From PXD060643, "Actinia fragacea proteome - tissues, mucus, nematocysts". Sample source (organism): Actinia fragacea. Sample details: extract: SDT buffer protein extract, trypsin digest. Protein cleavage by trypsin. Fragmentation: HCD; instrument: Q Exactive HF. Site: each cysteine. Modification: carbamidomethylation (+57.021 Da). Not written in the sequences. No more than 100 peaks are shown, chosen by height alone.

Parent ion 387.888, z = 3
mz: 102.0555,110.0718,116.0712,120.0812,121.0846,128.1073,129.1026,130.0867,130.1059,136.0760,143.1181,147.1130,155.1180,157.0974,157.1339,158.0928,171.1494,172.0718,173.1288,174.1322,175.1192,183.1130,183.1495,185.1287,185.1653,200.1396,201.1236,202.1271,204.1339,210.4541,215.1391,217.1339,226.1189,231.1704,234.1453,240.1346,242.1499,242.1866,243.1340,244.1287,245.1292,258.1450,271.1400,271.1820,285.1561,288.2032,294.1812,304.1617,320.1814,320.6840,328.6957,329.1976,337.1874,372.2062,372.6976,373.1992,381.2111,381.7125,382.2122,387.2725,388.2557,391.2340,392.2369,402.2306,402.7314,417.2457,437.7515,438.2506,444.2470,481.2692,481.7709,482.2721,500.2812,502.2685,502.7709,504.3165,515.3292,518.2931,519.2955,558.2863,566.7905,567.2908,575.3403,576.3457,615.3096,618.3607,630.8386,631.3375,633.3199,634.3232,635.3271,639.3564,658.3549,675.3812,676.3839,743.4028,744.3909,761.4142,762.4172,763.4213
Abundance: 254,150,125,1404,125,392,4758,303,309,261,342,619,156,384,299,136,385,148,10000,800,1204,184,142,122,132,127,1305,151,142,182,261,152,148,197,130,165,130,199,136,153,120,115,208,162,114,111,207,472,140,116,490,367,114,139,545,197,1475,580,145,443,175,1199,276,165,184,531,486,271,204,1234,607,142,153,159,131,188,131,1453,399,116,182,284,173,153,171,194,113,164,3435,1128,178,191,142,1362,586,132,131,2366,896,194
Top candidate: unidentified
Neutral mass: 1160.642 Da